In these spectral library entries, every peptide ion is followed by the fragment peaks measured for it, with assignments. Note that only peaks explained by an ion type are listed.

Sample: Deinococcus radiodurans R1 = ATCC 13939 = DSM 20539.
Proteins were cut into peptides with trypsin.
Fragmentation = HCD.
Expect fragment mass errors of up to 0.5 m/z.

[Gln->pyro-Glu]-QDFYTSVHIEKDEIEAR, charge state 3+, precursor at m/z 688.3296
175.25 | 18 y1
199.21 | 26 a2
227.20 | 17 b2
246.18 | 46 y2
374.29 | 17 b3
538.17 | 21 b9^2+
617.38 | 24 y5
620.52 | 74 y10^2+
638.42 | 36 b5
670.29 | 44 y11^2+
713.60 | 40 y12^2+
732.47 | 31 y6
764.17 | 100 y13^2+
845.74 | 37 y14^2+
860.66 | 20 y7
989.71 | 60 y8
990.62 | 26 y8 isotope
1102.73 | 34 y9
Posterior probability: 0.99

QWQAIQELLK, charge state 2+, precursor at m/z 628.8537
129.27 | 39 y1-H2O
147.13 | 46 y1
159.13 | 27 immonium W
260.17 | 24 y2
287.15 | 51 a2
297.26 | 62 b2-H2O
298.23 | 65 b2-NH3
315.26 | 46 b2
373.26 | 21 y3
426.33 | 100 b3-NH3
497.36 | 41 b4-NH3
502.48 | 37 y4
612.40 | 17 y5-H2O
613.49 | 22 y5-NH3
620.04 | 94 p-H2O^2+
743.57 | 52 y6
814.72 | 67 y7
815.63 | 24 y7 isotope
866.52 | 28 b7-H2O
942.74 | 51 y8
943.81 | 18 y8 isotope
979.65 | 17 b8-H2O
Posterior probability: 0.99

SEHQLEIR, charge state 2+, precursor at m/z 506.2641
110.15 | 58 immonium H
175.19 | 62 y1
266.13 | 31 y4^2+
288.23 | 66 y2
354.16 | 52 b3
398.42 | 41 y6^2+
417.15 | 19 y3
462.80 | 15 y7^2+
482.19 | 52 b4
530.47 | 47 y4
658.44 | 100 y5
724.41 | 26 b6
Posterior probability: 0.99

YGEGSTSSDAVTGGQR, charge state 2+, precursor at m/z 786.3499
175.20 | 17 y1
221.14 | 46 b2
350.21 | 19 b3
407.09 | 10 b4
417.28 | 41 y4
476.19 | 10 b5-H2O
494.38 | 20 b5
501.23 | 15 y5-NH3
518.38 | 85 y5
519.36 | 15 y5 isotope
577.23 | 15 b6-H2O
617.40 | 23 y6
618.36 | 12 y6 isotope
688.50 | 62 y7
777.46 | 14 p-H2O^2+
803.58 | 41 y8
890.63 | 55 y9
891.58 | 22 y9 isotope
977.60 | 100 y10
978.64 | 31 y10 isotope
1054.51 | 16 b11
1078.69 | 72 y11
1079.67 | 19 y11 isotope
1165.80 | 40 y12
1166.79 | 13 y12 isotope
1204.64 | 11 y13-H2O
1222.86 | 56 y13
1223.81 | 23 y13 isotope
1333.66 | 10 y14-H2O
1351.84 | 10 y14
Posterior probability: 0.99

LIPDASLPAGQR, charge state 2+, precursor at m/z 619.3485
157.14 | 16 y1-H2O
175.27 | 21 y1
199.25 | 45 a2
227.20 | 19 b2
506.41 | 71 y10^2+
528.41 | 100 y5
641.48 | 15 y6
728.49 | 20 y7
799.57 | 28 y8
914.63 | 47 y9
1011.70 | 70 y10
1012.75 | 14 y10 isotope
Posterior probability: 0.99